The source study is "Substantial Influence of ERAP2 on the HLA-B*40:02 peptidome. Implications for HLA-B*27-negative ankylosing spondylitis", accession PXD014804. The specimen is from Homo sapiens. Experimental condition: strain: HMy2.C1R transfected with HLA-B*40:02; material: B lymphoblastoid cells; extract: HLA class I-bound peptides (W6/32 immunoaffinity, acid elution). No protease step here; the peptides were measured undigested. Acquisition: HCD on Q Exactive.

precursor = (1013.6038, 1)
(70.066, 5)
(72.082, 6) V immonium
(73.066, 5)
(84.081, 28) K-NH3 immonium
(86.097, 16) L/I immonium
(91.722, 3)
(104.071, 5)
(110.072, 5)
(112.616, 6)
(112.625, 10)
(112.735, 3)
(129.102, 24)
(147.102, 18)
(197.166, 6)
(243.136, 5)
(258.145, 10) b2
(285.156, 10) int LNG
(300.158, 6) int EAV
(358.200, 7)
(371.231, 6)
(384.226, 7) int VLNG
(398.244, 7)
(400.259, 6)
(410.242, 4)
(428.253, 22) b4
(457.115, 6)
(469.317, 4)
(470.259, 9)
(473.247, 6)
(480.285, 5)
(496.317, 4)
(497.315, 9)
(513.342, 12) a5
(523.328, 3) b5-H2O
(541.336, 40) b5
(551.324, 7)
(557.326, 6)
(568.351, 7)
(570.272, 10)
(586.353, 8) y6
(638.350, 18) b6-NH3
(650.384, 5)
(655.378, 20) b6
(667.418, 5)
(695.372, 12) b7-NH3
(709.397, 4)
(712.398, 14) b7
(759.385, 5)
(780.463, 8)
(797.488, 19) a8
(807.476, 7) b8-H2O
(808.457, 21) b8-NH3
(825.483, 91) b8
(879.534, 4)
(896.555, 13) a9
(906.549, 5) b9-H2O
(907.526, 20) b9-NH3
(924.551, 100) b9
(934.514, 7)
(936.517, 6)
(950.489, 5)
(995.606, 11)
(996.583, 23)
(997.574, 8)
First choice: KEAVLNGLVA (0.99)
PTMs: none | Formula: C45H80N12O14 | Theoretical neutral mass: 1012.5917 Da | Error: +4.8 ppm | Matched intensity: 63% | Cleavages seen: 7 of 9 | Species: Homo sapiens | Precursor neutral mass: 1012.597 Da | Stretches of unproven order: K1-E2, A3-V4